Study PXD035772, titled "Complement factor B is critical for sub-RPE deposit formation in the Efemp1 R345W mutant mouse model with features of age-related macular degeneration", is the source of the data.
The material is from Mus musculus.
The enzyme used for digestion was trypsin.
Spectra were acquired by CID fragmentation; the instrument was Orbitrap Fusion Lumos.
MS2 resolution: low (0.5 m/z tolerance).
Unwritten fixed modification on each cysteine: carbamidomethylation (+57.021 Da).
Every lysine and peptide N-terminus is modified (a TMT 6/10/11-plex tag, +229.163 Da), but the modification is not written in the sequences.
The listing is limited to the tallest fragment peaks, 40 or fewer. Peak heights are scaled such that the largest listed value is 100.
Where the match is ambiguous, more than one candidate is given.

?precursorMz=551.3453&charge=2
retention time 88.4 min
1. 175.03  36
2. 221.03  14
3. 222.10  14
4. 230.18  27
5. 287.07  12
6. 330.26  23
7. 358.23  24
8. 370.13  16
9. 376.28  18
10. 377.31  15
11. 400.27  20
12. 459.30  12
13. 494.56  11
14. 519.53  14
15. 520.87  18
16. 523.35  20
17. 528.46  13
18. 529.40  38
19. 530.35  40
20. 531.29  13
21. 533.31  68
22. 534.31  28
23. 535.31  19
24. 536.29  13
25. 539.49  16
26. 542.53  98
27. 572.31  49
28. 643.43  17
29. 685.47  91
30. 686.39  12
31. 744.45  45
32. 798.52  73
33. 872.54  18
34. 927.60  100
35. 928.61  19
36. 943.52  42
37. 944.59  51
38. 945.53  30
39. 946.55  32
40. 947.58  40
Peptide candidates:
* QTLLIER - 50%
* QTLILER - 50%
Fragment assignments, assuming the first:
b6	927.60
precursor-H2O++	542.53
b4	685.47
b5	798.52
b3	572.31
y6	744.45
y4	530.35
y1	175.03
b1	358.23
a1	330.26
y3-NH3	400.27
b6 isotope	928.61
y5	643.43
y4 isotope	531.29
b2	459.30
y2-NH3	287.07
b4 isotope	686.39